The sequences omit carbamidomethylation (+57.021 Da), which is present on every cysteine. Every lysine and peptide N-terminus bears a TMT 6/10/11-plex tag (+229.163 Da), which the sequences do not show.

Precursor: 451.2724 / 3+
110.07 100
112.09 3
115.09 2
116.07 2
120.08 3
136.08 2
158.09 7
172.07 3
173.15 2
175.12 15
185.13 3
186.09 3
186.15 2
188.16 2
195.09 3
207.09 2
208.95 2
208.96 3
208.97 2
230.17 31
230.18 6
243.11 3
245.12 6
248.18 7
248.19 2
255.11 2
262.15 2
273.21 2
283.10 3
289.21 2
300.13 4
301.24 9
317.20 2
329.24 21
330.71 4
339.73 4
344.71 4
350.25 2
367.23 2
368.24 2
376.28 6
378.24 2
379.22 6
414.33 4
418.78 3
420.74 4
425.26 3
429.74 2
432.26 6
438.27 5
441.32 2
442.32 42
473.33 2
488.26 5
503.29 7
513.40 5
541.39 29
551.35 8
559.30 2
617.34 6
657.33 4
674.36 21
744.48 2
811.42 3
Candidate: VLVHGNAGISR (prob. 99%)
Modified residues: only the fixed ones
Theoretical neutral mass: 1350.7935 Da
Mass error: +1.4 ppm
Species: Homo sapiens
Fragment ions:
110.07 100 imm. H
112.09 3 imm. R-NH3
115.09 2 ?
116.07 2 ?
120.08 3 ?
136.08 2 ?
158.09 7 y1-NH3+
172.07 3 internal-GN
173.15 2 ?
175.12 15 y1+
185.13 3 ?
186.09 3 internal-NA
186.15 2 ?
188.16 2 ?
195.09 3 internal-HG
207.09 2 ?
208.95 2 ?
208.96 3 ?
208.97 2 ?
230.17 31 cleaved tag
230.18 6 ?
243.11 3 internal-GNA
245.12 6 y2-NH3+
248.18 7 ?
248.19 2 ?
255.11 2 ?
262.15 2 y2+
273.21 2 ?
283.10 3 ?
289.21 2 ?
300.13 4 internal-GNAG
301.24 9 a1+
317.20 2 ?
329.24 21 b1+
330.71 4 ?
339.73 4 b4++
344.71 4 ?
350.25 2 ?
367.23 2 ?
368.24 2 b5++
376.28 6 ?
378.24 2 ?
379.22 6 ?
414.33 4 a2+
418.78 3 ?
420.74 4 ?
425.26 3 b6++
429.74 2 ?
432.26 6 y4+
438.27 5 ?
441.32 2 ?
442.32 42 b2+
473.33 2 ?
488.26 5 ?
503.29 7 y5+
513.40 5 a3+
541.39 29 b3+
551.35 8 ?
559.30 2 ?
617.34 6 y6+
657.33 4 y7-NH3+
674.36 21 y7+
744.48 2 ?
811.42 3 y8+

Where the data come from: This sample is of Homo sapiens origin. Conditions of this sample: run type: fraction series; material: cells; fraction: 8. Proteins were proteolysed with trypsin. Note that the data were acquired on Q Exactive HF with HCD fragmentation.